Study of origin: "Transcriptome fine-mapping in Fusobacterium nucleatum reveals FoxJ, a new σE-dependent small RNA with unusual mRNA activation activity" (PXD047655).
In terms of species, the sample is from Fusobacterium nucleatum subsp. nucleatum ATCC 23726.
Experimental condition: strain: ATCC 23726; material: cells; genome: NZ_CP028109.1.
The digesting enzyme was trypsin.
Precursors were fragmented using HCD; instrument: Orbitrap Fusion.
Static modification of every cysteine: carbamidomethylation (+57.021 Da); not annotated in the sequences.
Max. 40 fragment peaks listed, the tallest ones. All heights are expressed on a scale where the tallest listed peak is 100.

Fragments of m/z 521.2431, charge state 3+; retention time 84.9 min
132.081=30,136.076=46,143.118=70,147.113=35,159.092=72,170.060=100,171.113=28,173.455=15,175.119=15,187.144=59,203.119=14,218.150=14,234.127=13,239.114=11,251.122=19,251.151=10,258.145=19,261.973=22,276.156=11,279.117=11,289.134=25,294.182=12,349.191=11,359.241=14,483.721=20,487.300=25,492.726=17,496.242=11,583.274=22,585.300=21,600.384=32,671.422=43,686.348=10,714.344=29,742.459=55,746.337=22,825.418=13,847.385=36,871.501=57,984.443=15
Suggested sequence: WFMIHTYSGYEK [99%]
Theoretical neutral mass: 1560.7071 Da
Precursor mass error: +0.2 ppm
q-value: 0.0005
Protein's organism: Fusobacterium nucleatum
Stretches of unproven order: W1-I4, G9-Y10
Peak labels:
136.076	imm Y
147.113	y1
159.092	imm W
258.145	y2-H2O
276.156	y2
483.721	y8-H2O++
492.726	y8++
496.242	y4
583.274	y5
746.337	y6
847.385	y7
984.443	y8